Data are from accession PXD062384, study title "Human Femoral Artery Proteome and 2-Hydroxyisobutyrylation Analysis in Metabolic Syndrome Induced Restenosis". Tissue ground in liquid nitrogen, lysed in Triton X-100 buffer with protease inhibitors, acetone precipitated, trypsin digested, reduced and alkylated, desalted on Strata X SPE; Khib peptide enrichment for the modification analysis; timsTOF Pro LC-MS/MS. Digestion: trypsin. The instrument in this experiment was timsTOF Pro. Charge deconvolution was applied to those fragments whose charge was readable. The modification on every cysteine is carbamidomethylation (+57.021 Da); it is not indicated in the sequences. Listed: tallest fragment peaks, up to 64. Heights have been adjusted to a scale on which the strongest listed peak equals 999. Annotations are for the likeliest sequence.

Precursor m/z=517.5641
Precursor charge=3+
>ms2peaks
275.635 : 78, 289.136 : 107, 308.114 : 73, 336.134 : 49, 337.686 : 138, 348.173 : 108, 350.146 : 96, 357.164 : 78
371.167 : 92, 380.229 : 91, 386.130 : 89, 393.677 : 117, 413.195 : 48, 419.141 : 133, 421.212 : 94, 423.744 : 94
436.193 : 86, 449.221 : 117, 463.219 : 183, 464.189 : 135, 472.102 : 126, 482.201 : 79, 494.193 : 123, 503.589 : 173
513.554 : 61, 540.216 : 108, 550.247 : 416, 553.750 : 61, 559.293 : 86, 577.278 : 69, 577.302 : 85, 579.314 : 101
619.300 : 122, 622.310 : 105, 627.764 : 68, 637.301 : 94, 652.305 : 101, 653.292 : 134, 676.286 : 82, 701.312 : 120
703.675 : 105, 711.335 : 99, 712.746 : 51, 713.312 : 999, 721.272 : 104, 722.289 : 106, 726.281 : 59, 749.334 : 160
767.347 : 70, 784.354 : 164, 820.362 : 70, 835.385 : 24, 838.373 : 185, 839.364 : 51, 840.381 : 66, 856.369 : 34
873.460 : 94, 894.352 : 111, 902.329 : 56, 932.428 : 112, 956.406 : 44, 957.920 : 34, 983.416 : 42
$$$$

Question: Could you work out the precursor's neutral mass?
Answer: A neutral mass of 1549.670 Da follows from (m/z − 1.00728) × 3.

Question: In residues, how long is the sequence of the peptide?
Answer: 14 residues long.

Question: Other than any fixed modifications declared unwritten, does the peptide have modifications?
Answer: None.

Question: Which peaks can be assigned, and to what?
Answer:
m/z 463.219: y4
m/z 550.247: y5
m/z 713.312: y6
m/z 357.164: y6(2+)
m/z 784.354: y7
m/z 956.406: y9
m/z 711.335: y13(2+)
m/z 482.201: b4
m/z 652.305: b6
m/z 767.347: b7
m/z 838.373: b8
m/z 336.134: b3-18
m/z 464.189: b4-18
m/z 577.278: b5-18
m/z 289.136: b5-18(2+)
m/z 749.334: b7-18
m/z 820.362: b8-18
m/z 983.416: b9-18

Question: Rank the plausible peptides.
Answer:
* ESHQIGDAYSNSDK [99%]